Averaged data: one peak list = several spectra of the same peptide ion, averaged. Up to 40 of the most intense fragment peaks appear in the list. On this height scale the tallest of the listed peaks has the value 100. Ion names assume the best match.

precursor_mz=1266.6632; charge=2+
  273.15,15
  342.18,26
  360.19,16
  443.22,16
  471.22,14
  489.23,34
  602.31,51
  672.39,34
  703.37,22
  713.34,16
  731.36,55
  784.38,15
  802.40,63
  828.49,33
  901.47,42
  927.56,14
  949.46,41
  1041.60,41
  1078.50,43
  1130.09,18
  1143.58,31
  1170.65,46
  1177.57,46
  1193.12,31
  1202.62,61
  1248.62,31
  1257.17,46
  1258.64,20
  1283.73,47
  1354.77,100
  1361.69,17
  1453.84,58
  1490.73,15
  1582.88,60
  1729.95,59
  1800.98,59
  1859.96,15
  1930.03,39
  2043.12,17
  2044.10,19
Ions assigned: 802.40 -> b8, 731.36 -> b7, 602.31 -> b6, 1177.57 -> b11, 1078.50 -> b10, 949.46 -> b9, 489.23 -> b5, 672.39 -> y6, 828.49 -> y7, 1248.62 -> b12, 342.18 -> b4-H2O, 703.37 -> a7, 2044.10 -> y18, 1361.69 -> b13, 713.34 -> b7-H2O, 360.19 -> b4, 1490.73 -> b14, 784.38 -> b8-H2O, 273.15 -> b3, 471.22 -> b5-H2O, 927.56 -> y8
Interpretation: SGKSELEAFEVALEN[Deamidated]VRPTVEVK
Probability correct: 0.99
Other possibilities: nothing close
Modifications: deamidation on N15
Calculated monoisotopic mass: 2531.3119 Da
From protein: Small ribosomal subunit protein uS7 (rpsG, P02359)
Position in protein: 54-76
Organism: Escherichia coli
Order not shown by the fragments: S1-K3, P18-K23

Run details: The material is from Escherichia coli. Which fragmentation method? HCD.